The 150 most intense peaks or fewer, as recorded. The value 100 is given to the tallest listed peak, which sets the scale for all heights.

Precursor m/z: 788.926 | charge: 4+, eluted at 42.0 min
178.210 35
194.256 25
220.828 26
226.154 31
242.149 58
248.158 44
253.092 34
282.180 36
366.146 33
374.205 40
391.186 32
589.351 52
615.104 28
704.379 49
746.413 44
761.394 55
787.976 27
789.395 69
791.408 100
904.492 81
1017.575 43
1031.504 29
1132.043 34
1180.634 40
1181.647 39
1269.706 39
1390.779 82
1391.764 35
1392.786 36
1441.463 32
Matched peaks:
* 248.158 = y2 +TK
* 589.351 = y5 +DLL
* 704.379 = y6 +N[Deamidated]
* 791.408 = y7 +S
* 904.492 = y8 +I
* 1017.575 = y9 +I
* 1180.634 = y10 +Y
* 1390.779 = y12 +PL
* 242.149 = b2 +IQ
* 226.154 = internal PK
* 253.092 = internal HD
* 282.180 = internal PLA
* 366.146 = internal AFM[Oxidation]
* 374.205 = internal PLY
* 1181.647 = y10 isotope
Assignment: IQAFM[Oxidation]ANPKPLAIVHDPLYIISN[Deamidated]DLLTK (fair)

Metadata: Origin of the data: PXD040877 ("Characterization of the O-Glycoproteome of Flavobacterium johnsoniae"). The sample analysed here came from Flavobacterium johnsoniae UW101. Conditions of this sample: strain: UW101; material: soluble fraction; extract: SDS-PAGE gel bands, trypsin digest. Proteins were digested with trypsin. The measurements were made on Orbitrap Fusion Lumos.